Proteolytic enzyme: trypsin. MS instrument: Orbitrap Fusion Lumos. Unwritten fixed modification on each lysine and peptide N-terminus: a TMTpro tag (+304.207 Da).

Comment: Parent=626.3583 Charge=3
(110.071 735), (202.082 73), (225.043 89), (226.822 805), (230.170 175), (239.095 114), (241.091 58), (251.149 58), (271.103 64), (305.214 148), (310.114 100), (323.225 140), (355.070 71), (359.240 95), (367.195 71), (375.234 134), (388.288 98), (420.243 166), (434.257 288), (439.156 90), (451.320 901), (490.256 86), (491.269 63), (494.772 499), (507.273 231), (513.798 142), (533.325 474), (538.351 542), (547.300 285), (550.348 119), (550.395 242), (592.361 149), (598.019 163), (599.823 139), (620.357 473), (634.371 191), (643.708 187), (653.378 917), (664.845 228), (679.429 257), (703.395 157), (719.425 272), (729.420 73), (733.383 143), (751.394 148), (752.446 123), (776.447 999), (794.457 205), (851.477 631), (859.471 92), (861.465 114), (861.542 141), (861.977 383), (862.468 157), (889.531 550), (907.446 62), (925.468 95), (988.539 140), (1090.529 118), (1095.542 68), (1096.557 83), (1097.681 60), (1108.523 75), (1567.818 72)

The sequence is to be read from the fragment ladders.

The 3+ precursor at m/z 626.3583 corresponds to a neutral mass of 1876.053 Da.

y fragments, read from the C-terminus, starting with one water and one proton (19.018):
y1 451.320: +432.302 = K(+304.21)
y3 679.429: +228.109 = a gap that could be D + L/I, or E + V, or M + P
y4 794.457: +115.028 = D
y5 851.477: +57.020 = G
y6 988.539: +137.062 = H
The gap from the last y ion to the whole peptide (MH+) is 888.52, which corresponds to a stretch of undetermined residues

b series, N-terminal residue first, counted from a proton (1.007):
b1 420.243: +419.236 = D with the terminal +304.21
b2 507.273: +87.030 = S
b3 620.357: +113.084 = L/I
b4 719.425: +99.068 = V
b5 776.447: +57.022 = G
b6 889.531: +113.084 = L/I

From these steps alone: DSLVGLHGD(228.109 Da)K. Mass does not tell L from I, so L stands for either.

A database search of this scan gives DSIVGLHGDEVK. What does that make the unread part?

228.109 Da is EV, whose residues add up to 228.111.
The peptide's calculated mass is 1876.055 Da.

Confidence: very strong
Fragment matches: {"immonium H": 110.07, "internal-LH": 251.15, "tag ion": 305.21, "internal-HGD": 310.11, "b1": 420.24, "internal-HGDE": 439.16, "y1": 451.32, "y6²⁺": 494.77, "b2": 507.27, "b7²⁺": 513.80, "a3": 592.36, "b9²⁺": 599.82, "b3": 620.36, "y3": 679.43, "b4": 719.43, "y11²⁺": 729.42, "b5": 776.45, "y4": 794.46, "y5": 851.48, "b6": 889.53, "y6": 988.54}